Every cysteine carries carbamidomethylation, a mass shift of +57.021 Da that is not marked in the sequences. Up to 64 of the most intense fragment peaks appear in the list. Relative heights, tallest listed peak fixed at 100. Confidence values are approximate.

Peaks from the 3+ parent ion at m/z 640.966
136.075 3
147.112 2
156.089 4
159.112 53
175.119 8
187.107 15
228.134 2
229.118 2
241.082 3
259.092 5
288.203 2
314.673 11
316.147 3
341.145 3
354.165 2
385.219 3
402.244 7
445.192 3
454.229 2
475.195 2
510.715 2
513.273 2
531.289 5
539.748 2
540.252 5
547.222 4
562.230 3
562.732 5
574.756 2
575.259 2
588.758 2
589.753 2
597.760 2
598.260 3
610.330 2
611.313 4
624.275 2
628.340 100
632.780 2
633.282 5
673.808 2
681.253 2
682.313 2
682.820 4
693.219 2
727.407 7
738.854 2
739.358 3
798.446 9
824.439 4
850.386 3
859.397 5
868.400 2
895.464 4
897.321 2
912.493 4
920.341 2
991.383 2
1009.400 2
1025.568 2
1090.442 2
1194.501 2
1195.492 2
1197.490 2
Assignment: SVEELVADLNAVPENIR plus an iron(III) ion in place of three protons (+52.911 Da), site not determined
Posterior probability: 90%
Source protein: Superoxide dismutase (BATR1942_10825, A0ABM5LYY9)
Protein positions: 53-69
Organism: Bacillus atrophaeus
Neutral mass: 1919.876 Da
Matched peaks:
159.112  a2
175.119  y1
187.107  b2
228.134  internal LN
229.118  internal VE
241.082  internal EE-18
259.092  internal EE
288.203  y2
314.673  y5^2+
316.147  b3
341.145  internal PEN
385.219  y3-17
402.244  y3
445.192  b4
454.229  internal PENI
513.273  y4-18
531.289  y4
610.330  y5-18
611.313  y5-17
628.340  y5
632.780  y11^2+
673.808  y12-17^2+
682.313  y12^2+
727.407  y6
738.854  y13^2+
739.358  y13^2+ isotope
798.446  y7
895.464  y8-17
912.493  y8
991.383  b9-18
1009.400  b9
1025.568  y9
1194.501  b11

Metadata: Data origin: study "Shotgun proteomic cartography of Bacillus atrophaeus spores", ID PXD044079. Source organism: Bacillus atrophaeus ATCC 9372. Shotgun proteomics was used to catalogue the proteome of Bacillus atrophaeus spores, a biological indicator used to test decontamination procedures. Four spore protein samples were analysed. Conditions of this sample: strain: ATCC 9372; material: spores; extract: SDS-PAGE single band, trypsin digest. The proteins underwent trypsin digestion. Acquisition was done on Q Exactive HF.